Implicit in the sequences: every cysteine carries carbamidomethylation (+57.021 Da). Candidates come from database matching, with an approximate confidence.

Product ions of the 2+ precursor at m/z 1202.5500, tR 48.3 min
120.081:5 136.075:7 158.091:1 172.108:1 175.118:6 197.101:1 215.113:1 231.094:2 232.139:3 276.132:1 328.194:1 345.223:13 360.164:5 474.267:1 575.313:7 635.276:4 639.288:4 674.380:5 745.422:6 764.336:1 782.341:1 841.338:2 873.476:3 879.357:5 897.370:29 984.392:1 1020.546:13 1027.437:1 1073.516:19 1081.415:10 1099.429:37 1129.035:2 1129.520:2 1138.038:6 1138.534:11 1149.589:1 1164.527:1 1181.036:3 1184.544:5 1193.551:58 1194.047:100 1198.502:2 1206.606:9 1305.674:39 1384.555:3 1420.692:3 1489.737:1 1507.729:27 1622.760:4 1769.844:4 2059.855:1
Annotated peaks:
- 175.118: y1
- 232.139: y2
- 345.223: y3
- 474.267: y4
- 575.313: y5
- 674.380: y6
- 745.422: y7
- 873.476: y8
- 1020.546: y9
- 1149.589: y10
- 1206.606: y11
- 1305.674: y12
- 1420.692: y13
- 1507.729: y14
- 1622.760: y15
- 1769.844: y16
- 1073.516: y19++
- 1138.038: y20++
- 635.276: b5
- 782.341: b6
- 897.370: b7
- 984.392: b8
- 1099.429: b9
- 1198.502: b10
- 1384.555: b12
- 2059.855: b18
- 158.091: y1-NH3
- 215.113: y2-NH3
- 328.194: y3-NH3
- 1489.737: y14-H2O
- 1129.035: y20-H2O++
- 1129.520: y20-NH3++
- 764.336: b6-H2O
- 879.357: b7-H2O
- 1081.415: b9-H2O
- 231.094: a2
- 1193.551: precursor-H2O++
- 1194.047: precursor-NH3++
- 276.132: internal FQ
- 120.081: imm. F
- 136.075: imm. Y
- 1138.534: y20++ M+1
Sequences that fit:
#1 EEYGRFDSDVGEFQAVTELGR: very high, 99%
Modified residues: none
Formula: C104H154N28O38
Calculated monoisotopic mass: 2403.0979 Da
Precursor mass error: -5.2 ppm
Matched intensity: 95%
Backbone bonds with an ion: 18 of 20

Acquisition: Taxonomy: Homo sapiens. Peptides were generated by digestion with trypsin. Fragmented using HCD.